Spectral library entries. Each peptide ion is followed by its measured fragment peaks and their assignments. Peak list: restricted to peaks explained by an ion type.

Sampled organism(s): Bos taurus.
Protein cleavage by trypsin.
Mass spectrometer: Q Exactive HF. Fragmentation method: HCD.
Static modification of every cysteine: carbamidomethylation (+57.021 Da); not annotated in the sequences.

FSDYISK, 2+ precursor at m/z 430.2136
147.113  10 <y1>
207.113  16 <a2>
217.097  10 <b2-H2O>
234.145  19 <y2>
235.108  100 <b2>
347.231  5 <y3>
366.129  11 <internal-SDY>
510.295  9 <y4>
694.336  4 <y6-H2O>
712.351  41 <y6>
Confidence in the match: 99%

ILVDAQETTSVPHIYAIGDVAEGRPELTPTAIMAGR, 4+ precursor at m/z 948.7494
199.180  73 <a2>
215.102  7 <internal-VD>
227.175  100 <b2>
235.118  11 <internal-PH>
326.243  10 <b3>
328.185  7 <internal-LVD>
399.223  8 <internal-LVDA>
413.236  10 <internal-LTPT>
441.270  8 <b4>
640.368  6 <b6>
735.397  13 <y14 2+>
835.438  9 <y16 2+>
879.131  24 <y25 3+>
879.462  50 <y25 3+ isotope>
884.966  9 <y17 2+>
885.470  15 <y17 2+ isotope>
912.148  6 <y26 3+>
942.489  7 <y18 2+>
971.003  19 <y19 2+>
974.842  12 <y28 3+>
1008.527  24 <y29 3+>
1027.528  12 <y20 2+>
1063.055  12 <y21 2+>
1094.223  14 <y31 3+>
1094.554  32 <y31 3+ isotope>
1117.905  23 <y32 3+>
1144.586  31 <y22 2+>
1156.245  51 <y33 3+>
1189.268  43 <y34 3+>
1201.131  13 <y23 2+>
1318.183  87 <y25 2+>
Confidence in the match: 99%